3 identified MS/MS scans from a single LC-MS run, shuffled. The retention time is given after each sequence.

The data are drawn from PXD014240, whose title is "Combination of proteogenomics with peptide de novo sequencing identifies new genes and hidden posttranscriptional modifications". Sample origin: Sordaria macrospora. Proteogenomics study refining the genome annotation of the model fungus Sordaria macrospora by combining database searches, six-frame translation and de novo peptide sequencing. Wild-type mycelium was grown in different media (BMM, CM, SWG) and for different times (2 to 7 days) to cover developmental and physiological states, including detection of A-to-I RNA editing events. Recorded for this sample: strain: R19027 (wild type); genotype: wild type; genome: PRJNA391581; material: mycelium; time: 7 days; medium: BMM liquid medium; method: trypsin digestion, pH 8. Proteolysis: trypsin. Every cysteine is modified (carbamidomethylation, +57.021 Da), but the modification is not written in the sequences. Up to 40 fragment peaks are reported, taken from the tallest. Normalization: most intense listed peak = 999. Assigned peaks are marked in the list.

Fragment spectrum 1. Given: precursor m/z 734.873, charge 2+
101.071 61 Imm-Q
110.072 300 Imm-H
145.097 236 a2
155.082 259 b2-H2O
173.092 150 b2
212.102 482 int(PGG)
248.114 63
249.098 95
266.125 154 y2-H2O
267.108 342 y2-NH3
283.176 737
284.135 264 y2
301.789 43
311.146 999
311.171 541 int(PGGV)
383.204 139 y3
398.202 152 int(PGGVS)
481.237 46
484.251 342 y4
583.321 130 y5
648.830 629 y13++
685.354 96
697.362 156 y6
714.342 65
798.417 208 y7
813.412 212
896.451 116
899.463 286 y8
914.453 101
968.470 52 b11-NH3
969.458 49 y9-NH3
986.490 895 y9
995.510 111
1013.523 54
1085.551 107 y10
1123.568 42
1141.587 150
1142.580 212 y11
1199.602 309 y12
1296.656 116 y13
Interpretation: TAPGGVSTTNVTVQH, almost certain, 99%
Eluted at 26.3 min

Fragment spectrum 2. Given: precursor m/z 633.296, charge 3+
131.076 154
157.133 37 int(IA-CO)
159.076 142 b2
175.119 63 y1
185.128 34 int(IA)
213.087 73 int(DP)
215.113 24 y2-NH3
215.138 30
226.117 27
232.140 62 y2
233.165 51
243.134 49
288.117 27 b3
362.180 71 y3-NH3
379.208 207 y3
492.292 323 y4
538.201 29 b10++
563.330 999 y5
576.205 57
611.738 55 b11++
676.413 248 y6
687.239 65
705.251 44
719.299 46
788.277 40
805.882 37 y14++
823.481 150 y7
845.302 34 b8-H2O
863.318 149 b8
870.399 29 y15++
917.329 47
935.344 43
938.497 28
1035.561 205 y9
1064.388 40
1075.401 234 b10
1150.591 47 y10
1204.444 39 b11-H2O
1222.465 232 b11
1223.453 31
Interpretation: SAEGCDKDPDFIAIFGR, almost certain, 99%
Eluted at 64.1 min

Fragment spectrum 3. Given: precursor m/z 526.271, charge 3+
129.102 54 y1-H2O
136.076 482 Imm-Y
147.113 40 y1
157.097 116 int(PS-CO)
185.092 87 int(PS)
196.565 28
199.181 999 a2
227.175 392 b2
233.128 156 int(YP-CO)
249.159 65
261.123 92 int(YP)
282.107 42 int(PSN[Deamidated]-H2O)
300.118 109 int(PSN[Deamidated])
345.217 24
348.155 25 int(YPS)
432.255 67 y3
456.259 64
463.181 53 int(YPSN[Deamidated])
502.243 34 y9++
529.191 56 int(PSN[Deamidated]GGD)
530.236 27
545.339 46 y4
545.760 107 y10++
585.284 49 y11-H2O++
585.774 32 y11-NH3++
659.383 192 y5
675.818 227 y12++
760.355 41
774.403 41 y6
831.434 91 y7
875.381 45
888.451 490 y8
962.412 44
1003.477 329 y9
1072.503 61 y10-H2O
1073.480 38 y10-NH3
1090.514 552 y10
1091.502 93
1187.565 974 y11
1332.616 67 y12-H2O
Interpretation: IIYPSN[Deamidated]GGDNIREK, almost certain, 99%
Eluted at 24.7 min